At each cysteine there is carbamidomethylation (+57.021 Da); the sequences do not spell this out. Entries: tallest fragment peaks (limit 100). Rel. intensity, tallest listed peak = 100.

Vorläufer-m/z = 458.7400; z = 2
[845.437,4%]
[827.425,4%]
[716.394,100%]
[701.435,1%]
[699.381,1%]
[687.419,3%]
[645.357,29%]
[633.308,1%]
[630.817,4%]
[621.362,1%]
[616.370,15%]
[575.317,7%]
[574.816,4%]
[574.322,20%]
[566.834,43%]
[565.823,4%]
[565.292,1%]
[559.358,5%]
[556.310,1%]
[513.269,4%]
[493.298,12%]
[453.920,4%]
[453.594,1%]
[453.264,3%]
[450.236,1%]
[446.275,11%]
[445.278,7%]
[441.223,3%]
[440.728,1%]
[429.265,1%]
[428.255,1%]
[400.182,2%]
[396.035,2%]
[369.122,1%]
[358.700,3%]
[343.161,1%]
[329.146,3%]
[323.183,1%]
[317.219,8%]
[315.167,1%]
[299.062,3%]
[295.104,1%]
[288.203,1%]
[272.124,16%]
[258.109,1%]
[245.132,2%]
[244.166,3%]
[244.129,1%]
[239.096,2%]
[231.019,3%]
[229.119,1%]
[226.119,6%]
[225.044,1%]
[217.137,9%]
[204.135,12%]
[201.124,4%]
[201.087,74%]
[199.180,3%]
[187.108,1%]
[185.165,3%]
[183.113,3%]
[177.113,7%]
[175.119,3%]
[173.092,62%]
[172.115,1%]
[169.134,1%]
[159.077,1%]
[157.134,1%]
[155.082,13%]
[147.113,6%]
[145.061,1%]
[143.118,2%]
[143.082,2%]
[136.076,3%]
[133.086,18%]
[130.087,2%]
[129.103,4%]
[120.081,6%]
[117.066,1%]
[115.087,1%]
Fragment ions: 147.113 = y1 +K, 204.135 = y2 +G, 317.219 = y3 +L, 445.278 = y4 +Q, 574.322 = y5 +E, 645.357 = y6 +A, 323.183 = y6++, 716.394 = y7 +A, 358.700 = y7++, 845.437 = y8 +E, 201.087 = b2 +AE, 272.124 = b3 +A, 343.161 = b4 +A, 129.103 = y1-H2O, 130.087 = y1-NH3, 187.108 = y2-NH3, 428.255 = y4-NH3, 556.310 = y5-H2O, 827.425 = y8-H2O, 173.092 = a2, 244.129 = a3, 315.167 = a4, 115.087 = internal-AA-CO, 143.082 = internal-AA, 258.109 = internal-EQ, 329.146 = internal-AEQ, 400.182 = internal-AAEQ
What it could be: {"AEAAEQLGK": "99%"}
Chemical formula: C38H65N11O15 | Monoisotopic mass: 915.4662 Da | Share of listed intensity explained: 61% | Backbone bonds with an ion: 8 of 8 | Protein: Rap1 GTPase-GDP dissociation stimulator 1 (RAP1GDS1, P52306) | Protein positions: 434-442 | Taxon: Homo sapiens | Observed mass: 915.465 Da

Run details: The origin of the sample is Homo sapiens. Precursors were fragmented using HCD.